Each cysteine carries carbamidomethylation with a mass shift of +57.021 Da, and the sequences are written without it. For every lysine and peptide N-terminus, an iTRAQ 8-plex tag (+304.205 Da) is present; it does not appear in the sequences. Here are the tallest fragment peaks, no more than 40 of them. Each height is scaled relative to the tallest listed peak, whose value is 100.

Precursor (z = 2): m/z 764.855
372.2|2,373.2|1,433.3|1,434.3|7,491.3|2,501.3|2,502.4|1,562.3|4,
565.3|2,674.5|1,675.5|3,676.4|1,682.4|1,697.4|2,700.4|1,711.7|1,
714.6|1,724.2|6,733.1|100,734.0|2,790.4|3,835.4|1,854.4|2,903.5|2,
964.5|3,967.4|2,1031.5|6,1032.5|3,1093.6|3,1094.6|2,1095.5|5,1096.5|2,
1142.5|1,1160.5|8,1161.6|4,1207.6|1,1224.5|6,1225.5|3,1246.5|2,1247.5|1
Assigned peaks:
565.3  y4
967.4  y7 +LCE
1095.5  y9 +GA
434.3  b1 +E
562.3  b3 +GA
675.5  b4 +L
964.5  b6 +CE
1093.6  b7 +E
1207.6  b8 +N
676.4  b4 13C
1094.6  b7 13C
1096.5  y9 13C
Likeliest peptide: EGALCEENM[+15.9949]R
Assignment confidence: 90%
Modifications: oxidation on M9
Cleavages seen: 6 of 9
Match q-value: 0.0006
Precursor neutral mass: 1527.695 Da
Residues the ladder does not order: G2-A3, C5-E6, M9-R10

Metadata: This one is from Rattus rattus. The sample: material: INS-1E insulinoma cells; strain: INS-1E. Digestion of the proteins employed trypsin. Precursors were fragmented using CID; instrument: LTQ Orbitrap Velos. Low-resolution MS/MS; allow 0.5 m/z on fragment masses.